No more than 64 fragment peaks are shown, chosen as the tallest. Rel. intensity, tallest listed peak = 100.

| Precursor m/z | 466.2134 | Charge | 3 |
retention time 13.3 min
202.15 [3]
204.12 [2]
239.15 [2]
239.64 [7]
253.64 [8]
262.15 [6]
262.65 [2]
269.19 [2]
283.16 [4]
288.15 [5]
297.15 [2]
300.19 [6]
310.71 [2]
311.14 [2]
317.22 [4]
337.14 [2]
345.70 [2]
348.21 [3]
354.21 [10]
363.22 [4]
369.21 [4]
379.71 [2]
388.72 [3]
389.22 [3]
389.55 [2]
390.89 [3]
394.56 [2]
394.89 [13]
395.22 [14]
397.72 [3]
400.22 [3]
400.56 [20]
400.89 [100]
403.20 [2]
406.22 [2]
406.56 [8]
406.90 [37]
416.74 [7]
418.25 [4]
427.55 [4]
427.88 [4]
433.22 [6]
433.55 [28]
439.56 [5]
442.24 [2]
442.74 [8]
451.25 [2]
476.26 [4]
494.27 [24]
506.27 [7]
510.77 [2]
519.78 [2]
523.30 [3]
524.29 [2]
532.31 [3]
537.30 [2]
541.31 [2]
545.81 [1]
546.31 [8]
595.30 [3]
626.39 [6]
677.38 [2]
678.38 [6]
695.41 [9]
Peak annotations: 204.12 is y3^2; 494.27 is y4; 626.39 is y5; 300.19 is b2; 389.22 is y3-H2O; 476.26 is y4-H2O; 695.41 is y6-H3PO4; 348.21 is y6-H3PO4^2; 416.74 is y7-H3PO4^2; 283.16 is b2-NH3; 369.21 is b3-H3PO4; 506.27 is b4-H3PO4; 253.64 is b4-H3PO4^2; 337.14 is b5-H3PO4^2; 403.20 is b6-H3PO4^2; 433.55 is precursor-H3PO4^3
Sequence: HR(+6)S(ph)HS(ph)K(+4)SPER(+6) 98%
Monoisotopic mass: 1395.6150 Da | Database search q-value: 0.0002 | Protein's organism: Homo sapiens | Measured neutral mass: 1395.618 Da

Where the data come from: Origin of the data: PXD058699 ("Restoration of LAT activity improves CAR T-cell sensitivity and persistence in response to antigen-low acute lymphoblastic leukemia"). Derived from Homo sapiens. Conditions of this sample: strain: Jurkat (CD22BBz CAR clone) co-incubated with NALM6; material: cells; time: 15 min co-incubation; extract: phosphopeptides (TiO2 and Fe-NTA enrichment); fraction: high pH fraction 11. Proteolysis was carried out with trypsin. Note that the data were acquired on Q Exactive HF-X with HCD fragmentation.